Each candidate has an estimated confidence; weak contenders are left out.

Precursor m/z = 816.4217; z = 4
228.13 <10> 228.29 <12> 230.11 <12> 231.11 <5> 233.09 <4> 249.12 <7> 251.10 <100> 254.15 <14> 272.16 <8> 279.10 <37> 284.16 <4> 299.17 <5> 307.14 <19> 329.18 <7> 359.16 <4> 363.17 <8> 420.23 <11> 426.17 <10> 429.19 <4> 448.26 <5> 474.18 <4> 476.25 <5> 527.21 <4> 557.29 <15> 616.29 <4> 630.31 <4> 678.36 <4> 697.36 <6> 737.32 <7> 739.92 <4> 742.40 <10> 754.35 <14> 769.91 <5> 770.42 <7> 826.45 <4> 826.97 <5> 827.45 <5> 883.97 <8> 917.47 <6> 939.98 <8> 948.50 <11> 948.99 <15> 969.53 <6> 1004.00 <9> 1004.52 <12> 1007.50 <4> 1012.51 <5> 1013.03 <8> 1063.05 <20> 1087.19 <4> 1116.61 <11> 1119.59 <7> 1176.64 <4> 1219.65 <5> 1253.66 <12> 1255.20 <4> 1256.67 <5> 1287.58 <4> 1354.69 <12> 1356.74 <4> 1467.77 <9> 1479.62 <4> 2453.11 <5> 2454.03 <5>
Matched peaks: internal-NL = 228.13, internal-TQ = 230.11, internal-FT-H2O = 231.11, internal-FT = 249.12, a(2) = 251.10, internal-LAS-H2O = 254.15, internal-LAS = 272.16, b(2) = 279.10, internal-NLA = 299.17, y(2) = 307.14, internal-TNL = 329.18, internal-TQE = 359.16, internal-FTN = 363.17, y(3) = 420.23, b(3) = 426.17, internal-TQED = 474.18, internal-FTNL = 476.25, b(4) = 527.21, y(4) = 557.29, b(6)-NH3 = 737.32, y(5) = 742.40, b(6) = 754.35, y(12)(2+) = 769.91, y(12)(2+)+i = 770.42, y(13)(2+) = 826.45, y(14)(2+) = 883.97, y(15)-NH3(2+) = 939.98, y(15)(2+) = 948.50, y(7) = 969.53, y(16)-NH3(2+) = 1004.00, b(9)-H2O = 1007.50, y(16)(2+) = 1012.51, y(17)(2+) = 1063.05, y(8) = 1116.61, y(18)(2+) = 1119.59, y(20)(2+) = 1219.65, y(9) = 1253.66, y(10) = 1354.69, y(11) = 1467.77
Best hit: DYFTNLASLLTQEDIALTHFNLK(cam)HLC(cam)K
Confidence in the match: good
Calculated monoisotopic mass: 3261.6492 Da | Error: +2.6 ppm | Explained intensity: 77% | Bonds covered: 21 of 26 | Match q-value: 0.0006 | Precursor neutral mass: 3261.658 Da | Order not shown by the fragments: D1-Y2, N5-L6, S8-L9, N21-L22, C26-K27

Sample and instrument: Sample from Bombyx mori. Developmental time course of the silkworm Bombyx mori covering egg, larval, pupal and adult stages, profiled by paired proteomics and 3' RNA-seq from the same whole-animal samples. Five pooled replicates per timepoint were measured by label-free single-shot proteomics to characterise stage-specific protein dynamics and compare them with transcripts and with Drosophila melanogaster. The sample: material: whole animal; time: egg, freshly laid (white); stage: egg. Proteins were cut into peptides with trypsin. Instrument: Orbitrap Exploris 480, HCD.